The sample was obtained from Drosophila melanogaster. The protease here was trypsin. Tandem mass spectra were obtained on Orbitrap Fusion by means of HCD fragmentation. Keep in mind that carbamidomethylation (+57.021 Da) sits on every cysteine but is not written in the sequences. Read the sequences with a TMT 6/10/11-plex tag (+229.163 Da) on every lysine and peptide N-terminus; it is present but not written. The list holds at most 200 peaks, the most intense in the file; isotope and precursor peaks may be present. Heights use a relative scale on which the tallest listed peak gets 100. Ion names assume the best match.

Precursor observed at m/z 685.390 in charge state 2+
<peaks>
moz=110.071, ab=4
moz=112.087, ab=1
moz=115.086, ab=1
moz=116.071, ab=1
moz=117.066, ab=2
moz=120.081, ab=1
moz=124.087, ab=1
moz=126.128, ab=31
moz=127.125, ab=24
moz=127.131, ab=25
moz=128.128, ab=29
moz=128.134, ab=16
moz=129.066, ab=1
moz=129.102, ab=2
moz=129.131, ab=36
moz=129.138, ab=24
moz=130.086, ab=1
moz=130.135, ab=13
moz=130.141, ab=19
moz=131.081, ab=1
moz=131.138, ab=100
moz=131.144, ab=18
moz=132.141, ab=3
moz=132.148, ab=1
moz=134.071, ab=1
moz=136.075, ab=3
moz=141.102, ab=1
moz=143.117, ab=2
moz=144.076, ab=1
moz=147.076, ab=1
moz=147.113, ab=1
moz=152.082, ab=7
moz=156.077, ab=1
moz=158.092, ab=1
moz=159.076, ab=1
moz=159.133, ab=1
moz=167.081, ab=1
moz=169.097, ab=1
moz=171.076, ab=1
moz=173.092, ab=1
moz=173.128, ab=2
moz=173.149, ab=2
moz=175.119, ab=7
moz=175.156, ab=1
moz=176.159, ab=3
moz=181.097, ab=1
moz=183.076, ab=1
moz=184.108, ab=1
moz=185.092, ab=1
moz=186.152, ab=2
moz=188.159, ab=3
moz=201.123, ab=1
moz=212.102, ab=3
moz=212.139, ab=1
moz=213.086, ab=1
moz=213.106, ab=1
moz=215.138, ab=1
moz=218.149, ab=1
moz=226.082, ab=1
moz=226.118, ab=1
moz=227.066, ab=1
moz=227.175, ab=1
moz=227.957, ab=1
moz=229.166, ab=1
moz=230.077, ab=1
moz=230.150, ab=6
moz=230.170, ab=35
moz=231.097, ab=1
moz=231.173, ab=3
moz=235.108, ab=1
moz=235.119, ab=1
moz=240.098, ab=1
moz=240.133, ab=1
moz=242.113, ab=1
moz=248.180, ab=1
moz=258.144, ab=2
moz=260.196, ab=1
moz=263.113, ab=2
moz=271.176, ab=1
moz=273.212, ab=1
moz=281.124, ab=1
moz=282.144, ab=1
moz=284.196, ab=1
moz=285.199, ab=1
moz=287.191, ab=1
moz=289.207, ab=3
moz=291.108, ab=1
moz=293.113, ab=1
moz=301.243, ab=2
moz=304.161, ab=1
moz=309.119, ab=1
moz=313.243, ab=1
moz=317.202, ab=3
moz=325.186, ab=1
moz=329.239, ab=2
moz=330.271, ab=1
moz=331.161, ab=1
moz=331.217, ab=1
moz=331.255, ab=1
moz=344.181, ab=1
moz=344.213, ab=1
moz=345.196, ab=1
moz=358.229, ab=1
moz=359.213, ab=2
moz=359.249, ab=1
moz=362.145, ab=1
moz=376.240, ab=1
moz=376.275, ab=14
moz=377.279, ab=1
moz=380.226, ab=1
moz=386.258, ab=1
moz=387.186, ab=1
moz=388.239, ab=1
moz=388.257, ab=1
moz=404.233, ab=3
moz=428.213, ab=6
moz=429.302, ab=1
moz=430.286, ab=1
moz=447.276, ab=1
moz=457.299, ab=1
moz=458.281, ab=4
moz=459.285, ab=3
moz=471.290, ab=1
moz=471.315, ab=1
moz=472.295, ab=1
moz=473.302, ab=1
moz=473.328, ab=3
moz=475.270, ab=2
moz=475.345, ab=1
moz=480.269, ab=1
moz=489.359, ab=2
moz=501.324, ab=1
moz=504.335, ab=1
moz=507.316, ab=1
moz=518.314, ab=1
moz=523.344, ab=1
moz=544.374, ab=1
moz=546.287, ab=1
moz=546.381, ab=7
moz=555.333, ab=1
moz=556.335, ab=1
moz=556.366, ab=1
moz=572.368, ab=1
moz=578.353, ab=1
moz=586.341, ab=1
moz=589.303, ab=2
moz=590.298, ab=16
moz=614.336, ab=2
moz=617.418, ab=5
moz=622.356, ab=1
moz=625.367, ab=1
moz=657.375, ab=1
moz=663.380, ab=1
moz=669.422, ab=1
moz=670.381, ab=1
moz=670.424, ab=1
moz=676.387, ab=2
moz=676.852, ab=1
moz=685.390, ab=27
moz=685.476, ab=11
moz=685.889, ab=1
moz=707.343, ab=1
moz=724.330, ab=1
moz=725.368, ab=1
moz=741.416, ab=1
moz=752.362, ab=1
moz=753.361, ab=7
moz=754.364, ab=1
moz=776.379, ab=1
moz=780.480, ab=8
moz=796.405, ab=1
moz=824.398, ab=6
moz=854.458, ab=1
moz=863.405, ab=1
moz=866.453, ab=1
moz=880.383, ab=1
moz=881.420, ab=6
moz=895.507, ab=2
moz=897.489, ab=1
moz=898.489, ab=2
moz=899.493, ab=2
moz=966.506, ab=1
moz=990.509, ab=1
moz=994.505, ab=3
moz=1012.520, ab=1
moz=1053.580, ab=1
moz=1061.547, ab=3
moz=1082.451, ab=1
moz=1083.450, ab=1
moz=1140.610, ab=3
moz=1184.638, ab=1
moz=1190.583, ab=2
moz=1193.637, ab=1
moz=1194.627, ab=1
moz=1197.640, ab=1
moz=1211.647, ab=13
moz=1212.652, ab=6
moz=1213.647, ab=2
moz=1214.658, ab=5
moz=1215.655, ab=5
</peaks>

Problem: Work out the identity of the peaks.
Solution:
y1 +K 376.275
y2 +L 489.359
y3 +G 546.381
y4 +A 617.418
y5 +Y 780.480
y6 +D 895.507
y8 +SA 1053.580
b1 +S 317.202
b2 +S 404.233
b3 +A 475.270
b4 +D 590.298
b5 +Y 753.361
b6 +A 824.398
b7 +G 881.420
b8 +L 994.505
y1-17 359.249
b7-18 863.405
a1 289.207
a2 376.240
a3 447.276
a5 725.368
a6 796.405
a8 966.506
precursor-18^2 676.387
precursor^2 685.390
imm Y 136.075
whole tag 230.170
tag reporter 126.128
tag reporter 127.125
tag reporter 127.131
tag reporter 128.128
tag reporter 128.134
tag reporter 129.131
tag reporter 129.138
tag reporter 130.135
tag reporter 130.141
tag reporter 131.138
tag reporter 131.144
tag reporter isotope 132.141
tag reporter isotope 132.148
whole tag isotope 231.173
y1 isotope 377.279
precursor^2 isotope 685.889
b5 isotope 754.364

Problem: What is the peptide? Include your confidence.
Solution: SSADYAGLK
Assignment confidence: near certain, 99%

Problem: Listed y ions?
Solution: y1, y2, y3, y4, y5, y6 and y8.

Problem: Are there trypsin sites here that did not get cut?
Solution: No site was missed.

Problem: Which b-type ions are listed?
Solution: b1, b2, b3, b4, b5, b6, b7 and b8.

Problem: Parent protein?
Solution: Uncharacterized protein, isoform A (Dmel\CG3164, Q8IPV3), residues 322 to 330; the same sequence is also encoded elsewhere (other genes: 2).